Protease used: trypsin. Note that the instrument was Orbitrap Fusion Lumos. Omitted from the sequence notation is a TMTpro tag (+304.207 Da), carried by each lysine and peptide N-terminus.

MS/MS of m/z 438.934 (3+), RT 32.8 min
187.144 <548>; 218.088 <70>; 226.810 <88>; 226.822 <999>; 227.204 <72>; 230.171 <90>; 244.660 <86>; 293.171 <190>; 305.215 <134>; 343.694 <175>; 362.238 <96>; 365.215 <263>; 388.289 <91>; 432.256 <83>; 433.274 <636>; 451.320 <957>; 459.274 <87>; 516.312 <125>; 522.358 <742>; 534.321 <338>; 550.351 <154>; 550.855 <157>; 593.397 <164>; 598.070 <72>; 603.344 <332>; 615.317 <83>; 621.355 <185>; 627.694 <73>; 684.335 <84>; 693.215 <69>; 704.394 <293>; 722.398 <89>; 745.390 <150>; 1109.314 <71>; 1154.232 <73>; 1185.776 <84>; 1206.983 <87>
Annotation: 451.320 -> y1; 522.358 -> y2; 593.397 -> y3; 362.238 -> b1; 433.274 -> b2; 534.321 -> b3; 621.355 -> b4; 722.398 -> b5; 516.312 -> b3-H2O; 603.344 -> b4-H2O; 704.394 -> b5-H2O; 305.215 -> cleaved tag
Top hit: GATSTAAK, 0.99
PTMs: only the fixed ones
Chemical formula: C44[13C]14H101N11[15N]4O18
Order taken from the database: none